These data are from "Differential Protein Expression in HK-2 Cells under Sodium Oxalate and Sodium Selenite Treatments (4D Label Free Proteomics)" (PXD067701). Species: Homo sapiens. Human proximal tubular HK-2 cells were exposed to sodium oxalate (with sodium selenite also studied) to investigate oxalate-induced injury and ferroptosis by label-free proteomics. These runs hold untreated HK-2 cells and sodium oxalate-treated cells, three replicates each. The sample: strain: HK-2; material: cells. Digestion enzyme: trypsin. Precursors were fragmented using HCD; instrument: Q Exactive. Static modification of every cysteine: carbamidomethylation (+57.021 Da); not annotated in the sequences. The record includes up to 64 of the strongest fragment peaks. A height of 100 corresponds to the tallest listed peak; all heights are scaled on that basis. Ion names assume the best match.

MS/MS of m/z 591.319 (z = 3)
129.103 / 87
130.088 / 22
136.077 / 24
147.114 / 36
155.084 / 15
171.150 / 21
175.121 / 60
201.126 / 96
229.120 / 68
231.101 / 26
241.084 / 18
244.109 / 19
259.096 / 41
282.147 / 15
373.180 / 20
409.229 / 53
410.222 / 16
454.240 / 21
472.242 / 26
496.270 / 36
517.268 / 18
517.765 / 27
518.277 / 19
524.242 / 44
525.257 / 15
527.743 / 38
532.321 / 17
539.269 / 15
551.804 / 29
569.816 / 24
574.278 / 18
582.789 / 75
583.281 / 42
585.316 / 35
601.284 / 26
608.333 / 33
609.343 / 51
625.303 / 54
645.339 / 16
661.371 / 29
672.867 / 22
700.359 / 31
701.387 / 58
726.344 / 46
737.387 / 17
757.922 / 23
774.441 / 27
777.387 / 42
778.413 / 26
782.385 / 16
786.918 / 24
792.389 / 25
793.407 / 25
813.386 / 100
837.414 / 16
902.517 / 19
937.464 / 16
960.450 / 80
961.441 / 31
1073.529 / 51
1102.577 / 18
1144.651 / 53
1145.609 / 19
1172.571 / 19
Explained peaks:
- y1+ +R, 175.121
- y4+ +QTK, 532.321
- y5+ +E, 661.371
- y6+ +L, 774.441
- y7+ +Q, 902.517
- y9+ +AE, 1102.577
- y9++, 551.804
- y10++ +L, 608.333
- y11++ +E, 672.867
- y12++ +E, 737.387
- y13++ +V, 786.918
- y13-NH3++, 778.413
- b3-NH3+, 282.147
- prec-H2O+++, 585.316
Best candidate: QAVEELAEQLEQTKR (prob. 99%)
Modifications: none
Share of listed intensity explained: 17%
Backbone bonds with an ion: 10 of 14
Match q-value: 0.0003
Organism: Homo sapiens
Neutral mass: 1770.935 Da